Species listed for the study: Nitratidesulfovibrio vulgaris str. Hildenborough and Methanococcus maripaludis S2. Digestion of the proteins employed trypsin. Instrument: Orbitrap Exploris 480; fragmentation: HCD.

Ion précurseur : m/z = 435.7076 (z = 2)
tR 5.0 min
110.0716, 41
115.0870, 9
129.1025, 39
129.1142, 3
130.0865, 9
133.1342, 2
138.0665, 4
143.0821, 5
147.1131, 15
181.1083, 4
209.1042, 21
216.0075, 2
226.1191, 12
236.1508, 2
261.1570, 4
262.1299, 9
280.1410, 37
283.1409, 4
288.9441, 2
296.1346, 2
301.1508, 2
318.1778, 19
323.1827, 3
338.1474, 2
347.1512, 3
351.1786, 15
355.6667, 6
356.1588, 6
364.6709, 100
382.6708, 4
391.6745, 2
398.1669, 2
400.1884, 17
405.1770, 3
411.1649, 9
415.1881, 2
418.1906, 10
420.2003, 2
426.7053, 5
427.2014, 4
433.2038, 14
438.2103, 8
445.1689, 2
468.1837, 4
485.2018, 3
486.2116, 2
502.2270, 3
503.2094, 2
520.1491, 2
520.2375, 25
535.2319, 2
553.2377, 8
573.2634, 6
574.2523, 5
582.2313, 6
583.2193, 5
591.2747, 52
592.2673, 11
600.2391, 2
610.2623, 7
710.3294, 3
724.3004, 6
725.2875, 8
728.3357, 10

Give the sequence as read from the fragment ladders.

Precursor m/z 435.7076 at 2+ works out to 869.401 Da neutral mass.

Starting from water plus a proton (19.018), the y series reads from the C-terminus:
y1 147.1131: +128.0953 = K
y2 261.1570: +114.0439 = N
y3 318.1778: +57.0208 = G
y4 433.2038: +115.0260 = a gap consistent with D
y5 520.2375: +87.0337 = S
y6 591.2747: +71.0372 = A
y7 728.3357: +137.0610 = H
Between the last y ion and the whole peptide (MH+): 142.07 = a gap consistent with A + A

b ladder (N-terminus first), start = proton (1.007):
b2 143.0821: +142.0748 = a gap consistent with A + A
b3 280.1410: +137.0589 = H
b4 351.1786: +71.0376 = A
b5 438.2103: +87.0317 = S
b6 553.2377: +115.0274 = a gap consistent with D
b7 610.2623: +57.0246 = G
b8 724.3004: +114.0381 = N
Gap from the last b ion to MH+ - H2O: 128.10 = K

The steps fix [gap 142.0748]HAS[gap 115.0274]GNK, where a mass stands for residues that they leave open.

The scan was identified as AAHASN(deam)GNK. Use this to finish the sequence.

- AA: calculated 142.074, observed 142.0748
- N(deam): calculated 115.027, observed 115.0274
The whole peptide comes to 869.399 Da, against 869.401 measured.

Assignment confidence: almost certain
Fragment annotation: 110.0716 -> imm. H, 115.0870 -> a2, 129.1025 -> y1-H2O, 130.0865 -> y1-NH3, 143.0821 -> b2, 147.1131 -> y1, 181.1083 -> AH-CO internal, 209.1042 -> AH internal, 261.1570 -> y2, 262.1299 -> b3-H2O, 280.1410 -> b3, 296.1346 -> HAS internal, 301.1508 -> y3-NH3, 318.1778 -> y3, 323.1827 -> a4, 351.1786 -> b4, 355.6667 -> y7-H2O^2, 356.1588 -> y7-NH3^2, 364.6709 -> y7^2, 391.6745 -> y8-NH3^2, 400.1884 -> y8^2, 411.1649 -> HASN(deam) internal, 420.2003 -> b5-H2O, 426.7053 -> prec-H2O^2, 433.2038 -> y4, 438.2103 -> b5, 502.2270 -> y5-H2O, 503.2094 -> y5-NH3, 520.2375 -> y5, 535.2319 -> b6-H2O, 553.2377 -> b6, 573.2634 -> y6-H2O, 574.2523 -> y6-NH3, 591.2747 -> y6, 610.2623 -> b7, 710.3294 -> y7-H2O, 724.3004 -> b8, 728.3357 -> y7